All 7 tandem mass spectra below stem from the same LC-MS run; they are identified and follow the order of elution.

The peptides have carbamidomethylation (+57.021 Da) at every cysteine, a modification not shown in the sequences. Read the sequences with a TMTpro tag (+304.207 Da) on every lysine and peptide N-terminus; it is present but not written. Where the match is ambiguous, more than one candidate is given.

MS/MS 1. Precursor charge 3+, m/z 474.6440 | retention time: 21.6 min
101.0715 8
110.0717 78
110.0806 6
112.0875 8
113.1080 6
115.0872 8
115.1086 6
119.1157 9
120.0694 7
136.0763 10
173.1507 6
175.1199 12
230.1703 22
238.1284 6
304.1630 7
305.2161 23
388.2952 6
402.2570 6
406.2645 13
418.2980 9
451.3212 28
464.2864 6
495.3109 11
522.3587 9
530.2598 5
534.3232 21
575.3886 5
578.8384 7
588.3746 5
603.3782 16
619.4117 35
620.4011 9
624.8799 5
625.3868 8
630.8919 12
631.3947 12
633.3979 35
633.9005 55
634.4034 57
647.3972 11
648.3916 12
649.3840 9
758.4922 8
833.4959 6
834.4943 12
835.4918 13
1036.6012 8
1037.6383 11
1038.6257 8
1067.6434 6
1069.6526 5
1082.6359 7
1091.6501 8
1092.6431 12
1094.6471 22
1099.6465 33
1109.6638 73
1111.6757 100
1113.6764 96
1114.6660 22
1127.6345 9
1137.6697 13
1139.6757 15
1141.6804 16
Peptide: TQIRPAK (high, 90%)
Modifications: only the fixed ones; Chemical formula: C51[13C]14H114N14[15N]4O16; Calculated monoisotopic mass: 1420.9011 Da; Precursor mass error: +6.4 ppm; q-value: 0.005; Protein match: Glutaryl-CoA dehydrogenase, mitochondrial (Gcdh, Q60759); Protein positions: 36-42; Observed mass: 1420.910 Da
Peaks accounted for: 619.4117 -> y3, 451.3212 -> y1, 305.2161 -> whole tag, 534.3232 -> b2, 406.2645 -> b1, 522.3587 -> y2, 758.4922 -> y4-NH3, 112.0875 -> imm(R-NH3), 101.0715 -> imm(Q), 402.2570 -> b4++

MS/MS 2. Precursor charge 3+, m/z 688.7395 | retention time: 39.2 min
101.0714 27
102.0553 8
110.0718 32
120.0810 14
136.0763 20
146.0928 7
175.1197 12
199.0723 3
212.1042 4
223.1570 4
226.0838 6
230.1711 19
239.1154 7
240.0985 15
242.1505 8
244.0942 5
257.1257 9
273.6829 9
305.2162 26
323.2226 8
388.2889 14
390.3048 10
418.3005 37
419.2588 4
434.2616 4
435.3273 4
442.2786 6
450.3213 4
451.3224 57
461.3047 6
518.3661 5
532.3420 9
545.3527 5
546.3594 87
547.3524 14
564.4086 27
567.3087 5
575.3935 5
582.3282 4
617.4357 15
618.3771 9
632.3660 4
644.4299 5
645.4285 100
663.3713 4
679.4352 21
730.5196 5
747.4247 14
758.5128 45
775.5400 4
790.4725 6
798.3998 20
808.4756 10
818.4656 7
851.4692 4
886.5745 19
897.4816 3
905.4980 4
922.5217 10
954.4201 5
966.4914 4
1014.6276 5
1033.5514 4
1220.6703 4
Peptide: IQVLQQQNEDLK (very high, 99%)
Modifications: only the fixed ones; Chemical formula: C78[13C]14H156N20[15N]4O28; Calculated monoisotopic mass: 2063.1872 Da; Precursor mass error: +4.6 ppm; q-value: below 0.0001; Protein match: Microtubule-associated tumor suppressor candidate 2 homolog (Mtus2, Q3UHD3); Protein positions: 1261-1272; Observed mass: 2063.197 Da
Peaks accounted for: 645.4285 -> b3, 546.3594 -> b2, 451.3224 -> y1, 758.5128 -> b4, 418.3005 -> b1, 564.4086 -> y2, 101.0714 -> imm(Q), 305.2162 -> whole tag, 679.4352 -> y3, 886.5745 -> b5, 617.4357 -> a3, 922.5217 -> y5, 808.4756 -> y4, 390.3048 -> a1, 257.1257 -> int QQ, 102.0553 -> imm(E), 242.1505 -> int LQ, 790.4725 -> y4-H2O, 226.0838 -> int NE-H2O, 730.5196 -> a4, 244.0942 -> int NE, 518.3661 -> a2, 1014.6276 -> b6, 905.4980 -> y5-NH3, 1033.5514 -> y6-NH3

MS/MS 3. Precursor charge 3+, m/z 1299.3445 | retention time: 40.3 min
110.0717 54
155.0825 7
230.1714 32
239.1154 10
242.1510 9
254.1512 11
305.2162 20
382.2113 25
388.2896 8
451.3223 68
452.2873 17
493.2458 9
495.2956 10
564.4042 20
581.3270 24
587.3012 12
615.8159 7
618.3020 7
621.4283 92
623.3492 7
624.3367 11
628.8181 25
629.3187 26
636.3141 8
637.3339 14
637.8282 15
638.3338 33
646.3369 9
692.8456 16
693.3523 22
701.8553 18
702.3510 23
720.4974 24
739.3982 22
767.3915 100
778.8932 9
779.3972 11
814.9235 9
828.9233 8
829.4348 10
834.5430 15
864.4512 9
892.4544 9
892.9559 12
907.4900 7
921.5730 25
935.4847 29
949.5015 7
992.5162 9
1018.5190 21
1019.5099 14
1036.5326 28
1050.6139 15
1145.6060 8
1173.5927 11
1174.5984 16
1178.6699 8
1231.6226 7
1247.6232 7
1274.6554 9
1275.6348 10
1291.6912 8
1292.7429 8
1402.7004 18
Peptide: FEGEPATHTQPGVQLQSNTYDLQESNVGLK (very high, 99%)
Modifications: only the fixed ones; Chemical formula: C158[13C]14H269N41[15N]4O57; Calculated monoisotopic mass: 3894.9885 Da; Precursor mass error: +5.9 ppm; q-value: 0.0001; Protein match: Septin-6 (Septin6, Q9R1T4); Protein positions: 67-96; Observed mass: 3895.012 Da
Peaks accounted for: 767.3915 -> b4, 621.4283 -> y3, 451.3223 -> y1, 110.0717 -> imm(H), 935.4847 -> b6, 1036.5326 -> b7, 629.3187 -> b9-H2O++ isotope, 921.5730 -> y6, 382.2113 -> int QPGV, 628.8181 -> b9-H2O++, 581.3270 -> b2, 720.4974 -> y4, 702.3510 -> b10++ isotope, 693.3523 -> b10-NH3++, 739.3982 -> a4, 1018.5190 -> b7-H2O, 564.4042 -> y2, 305.2162 -> whole tag, 701.8553 -> b10++, 1402.7004 -> b10, 452.2873 -> b1, 692.8456 -> b10-H2O++, 1174.5984 -> b8 isotope, 637.8282 -> b9++, 834.5430 -> y5, 1050.6139 -> y7, 892.9559 -> b14++ isotope, 587.3012 -> b8++, 254.1512 -> int PGV, 1173.5927 -> b8, 779.3972 -> b12++ isotope, 495.2956 -> int PGVQL, 239.1154 -> int TH, 864.4512 -> b5, 778.8932 -> b12++, 892.4544 -> b14++, 1274.6554 -> b9, 242.1510 -> int QL, 636.3141 -> int PATHTQ, 1178.6699 -> y8, 155.0825 -> int PG, 907.4900 -> a6

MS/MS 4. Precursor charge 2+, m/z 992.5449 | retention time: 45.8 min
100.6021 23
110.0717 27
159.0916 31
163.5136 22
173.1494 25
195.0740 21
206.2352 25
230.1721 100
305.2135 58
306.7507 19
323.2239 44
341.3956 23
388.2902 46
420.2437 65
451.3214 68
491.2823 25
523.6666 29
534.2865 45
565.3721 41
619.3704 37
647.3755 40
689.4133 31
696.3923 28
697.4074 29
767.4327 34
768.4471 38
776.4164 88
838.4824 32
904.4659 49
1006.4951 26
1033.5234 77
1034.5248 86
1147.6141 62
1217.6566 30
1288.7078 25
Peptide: DNLEQEIAAMNK (very high, 99%)
Modifications: only the fixed ones; Chemical formula: C72[13C]14H144N18[15N]4O28S; Calculated monoisotopic mass: 1983.0592 Da; Precursor mass error: +8.1 ppm; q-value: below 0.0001; Protein match: Mitofusin-2 (Mfn2, Q80U63); Protein positions: 708-719; Observed mass: 1983.075 Da
Peaks accounted for: 776.4164 -> b4, 1034.5248 -> b6 isotope, 1033.5234 -> b6, 451.3214 -> y1, 420.2437 -> b1, 305.2135 -> whole tag, 904.4659 -> b5, 534.2865 -> b2, 565.3721 -> y2, 647.3755 -> b3, 619.3704 -> a3, 767.4327 -> y4, 838.4824 -> y5, 1217.6566 -> b8, 696.3923 -> y3

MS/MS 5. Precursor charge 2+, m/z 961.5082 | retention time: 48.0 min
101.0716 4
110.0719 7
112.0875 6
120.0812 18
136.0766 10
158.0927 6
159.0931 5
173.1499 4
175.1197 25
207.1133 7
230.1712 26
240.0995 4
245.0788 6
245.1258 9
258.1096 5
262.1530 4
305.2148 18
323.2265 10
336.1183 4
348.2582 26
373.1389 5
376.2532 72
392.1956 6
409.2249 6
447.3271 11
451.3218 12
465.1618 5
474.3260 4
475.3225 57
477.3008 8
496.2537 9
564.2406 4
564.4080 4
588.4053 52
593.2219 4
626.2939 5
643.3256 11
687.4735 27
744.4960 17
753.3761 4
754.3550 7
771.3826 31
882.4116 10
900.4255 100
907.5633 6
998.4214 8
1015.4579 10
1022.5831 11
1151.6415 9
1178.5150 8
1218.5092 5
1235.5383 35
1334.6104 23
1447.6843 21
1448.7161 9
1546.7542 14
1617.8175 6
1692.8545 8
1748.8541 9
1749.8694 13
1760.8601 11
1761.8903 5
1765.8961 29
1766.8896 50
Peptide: AVLVGYDEQFSFSR (very high, 99%)
Modifications: only the fixed ones; Chemical formula: C82[13C]7H133N19[15N]2O26; Calculated monoisotopic mass: 1920.9906 Da; Precursor mass error: +5.8 ppm; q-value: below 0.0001; Protein match: Chronophin (Pdxp, P60487); Protein positions: 141-154; Observed mass: 1921.002 Da
Peaks accounted for: 900.4255 -> y7, 376.2532 -> b1, 475.3225 -> b2, 588.4053 -> b3, 1235.5383 -> y10, 771.3826 -> y6, 687.4735 -> b4, 348.2582 -> a1, 175.1197 -> y1, 1334.6104 -> y11, 1447.6843 -> y12, 120.0812 -> imm(F), 305.2148 -> whole tag, 744.4960 -> b5, 1546.7542 -> y13, 643.3256 -> y5, 1022.5831 -> b7, 447.3271 -> a2, 136.0766 -> imm(Y), 1015.4579 -> y8, 882.4116 -> y7-H2O, 496.2537 -> y4, 245.1258 -> y2-NH3, 1151.6415 -> b8, 998.4214 -> y8-NH3, 1178.5150 -> y9, 754.3550 -> y6-NH3, 907.5633 -> b6, 392.1956 -> y3-NH3, 409.2249 -> y3, 245.0788 -> int DE, 112.0875 -> imm(R-NH3), 158.0927 -> y1-NH3, 1218.5092 -> y10-NH3, 465.1618 -> int GYDE, 258.1096 -> int EQ, 373.1389 -> int DEQ, 626.2939 -> y5-NH3, 753.3761 -> y6-H2O, 262.1530 -> y2, 336.1183 -> int GYD, 101.0716 -> imm(Q), 240.0995 -> int EQ-H2O

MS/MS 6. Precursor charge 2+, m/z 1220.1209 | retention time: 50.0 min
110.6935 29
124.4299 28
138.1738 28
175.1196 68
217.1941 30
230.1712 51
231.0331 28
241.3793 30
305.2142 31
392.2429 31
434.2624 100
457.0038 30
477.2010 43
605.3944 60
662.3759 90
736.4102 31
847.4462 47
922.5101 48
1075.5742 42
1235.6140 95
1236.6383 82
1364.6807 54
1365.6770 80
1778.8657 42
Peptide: ELDGQLDEPSEYIQTLER (high, 90%)
Modifications: only the fixed ones; Chemical formula: C99[13C]7H168N24[15N]2O39; Calculated monoisotopic mass: 2438.2138 Da; Precursor mass error: +5.5 ppm; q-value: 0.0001; Protein match: Nuclear pore complex protein Nup98-Nup96 (Nup98, Q6PFD9); Protein positions: 1284-1301; Observed mass: 2438.227 Da
Peaks accounted for: 434.2624 -> b1, 1235.6140 -> y10, 662.3759 -> b3, 1365.6770 -> y11 isotope, 175.1196 -> y1, 1364.6807 -> y11, 922.5101 -> y7, 847.4462 -> b5, 477.2010 -> int PSEY, 1075.5742 -> b7

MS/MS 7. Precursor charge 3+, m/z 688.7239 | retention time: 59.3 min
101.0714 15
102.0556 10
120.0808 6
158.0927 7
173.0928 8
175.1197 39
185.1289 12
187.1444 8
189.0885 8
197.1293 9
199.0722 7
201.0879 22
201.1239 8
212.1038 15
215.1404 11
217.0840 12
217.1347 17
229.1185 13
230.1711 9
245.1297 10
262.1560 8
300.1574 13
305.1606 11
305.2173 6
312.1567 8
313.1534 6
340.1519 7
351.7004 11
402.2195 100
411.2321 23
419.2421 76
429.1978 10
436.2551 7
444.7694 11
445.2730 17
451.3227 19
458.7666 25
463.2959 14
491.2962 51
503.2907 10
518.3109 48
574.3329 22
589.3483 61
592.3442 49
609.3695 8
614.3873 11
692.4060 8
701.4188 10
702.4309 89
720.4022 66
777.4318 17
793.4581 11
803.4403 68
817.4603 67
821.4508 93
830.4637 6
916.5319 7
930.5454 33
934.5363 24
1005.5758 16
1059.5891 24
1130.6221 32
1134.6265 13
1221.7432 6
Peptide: WTQTLAELDLAVPFR (very high, 99%)
Modifications: only the fixed ones; Chemical formula: C90[13C]7H151N21[15N]2O26; Calculated monoisotopic mass: 2063.1376 Da; Precursor mass error: +5.9 ppm; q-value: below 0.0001; Protein match: Nuclear migration protein nudC (Nudc, O35685); Protein positions: 175-189; Observed mass: 2063.150 Da
Peaks accounted for: 402.2195 -> y3-NH3, 821.4508 -> b4, 702.4309 -> y6, 419.2421 -> y3, 803.4403 -> b4-H2O, 817.4603 -> y7, 720.4022 -> b3, 589.3483 -> y5, 491.2962 -> b1, 592.3442 -> b2, 518.3109 -> y4, 175.1197 -> y1, 930.5454 -> y8, 1130.6221 -> y10, 1059.5891 -> y9, 934.5363 -> b5, 574.3329 -> b2-H2O, 201.0879 -> int AE, 217.1347 -> int PF-CO, 1005.5758 -> b6, 101.0714 -> imm(Q), 463.2959 -> a1, 1134.6265 -> b7, 300.1574 -> int DLA, 229.1185 -> int LD, 185.1289 -> int LA, 793.4581 -> a4, 215.1404 -> int TL, 305.1606 -> y2-NH3, 245.1297 -> int PF, 429.1978 -> int AELD, 102.0556 -> imm(E), 197.1293 -> int VP, 692.4060 -> a3, 201.1239 -> int LD-CO, 173.0928 -> int AE-CO, 187.1444 -> int TL-CO, 916.5319 -> b5-H2O, 158.0927 -> y1-NH3, 120.0808 -> imm(F), 305.2173 -> whole tag

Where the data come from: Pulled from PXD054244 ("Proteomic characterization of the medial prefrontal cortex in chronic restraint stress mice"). The sample is from Mus musculus. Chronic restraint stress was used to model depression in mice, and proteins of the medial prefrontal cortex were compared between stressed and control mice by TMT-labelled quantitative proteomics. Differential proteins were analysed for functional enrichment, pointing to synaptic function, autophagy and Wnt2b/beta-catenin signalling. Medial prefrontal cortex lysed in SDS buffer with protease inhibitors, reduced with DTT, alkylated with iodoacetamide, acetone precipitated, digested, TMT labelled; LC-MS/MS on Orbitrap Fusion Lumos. Recorded for this sample: material: medial prefrontal cortex. The digesting enzyme was trypsin. Analysis was carried out on Orbitrap Fusion Lumos.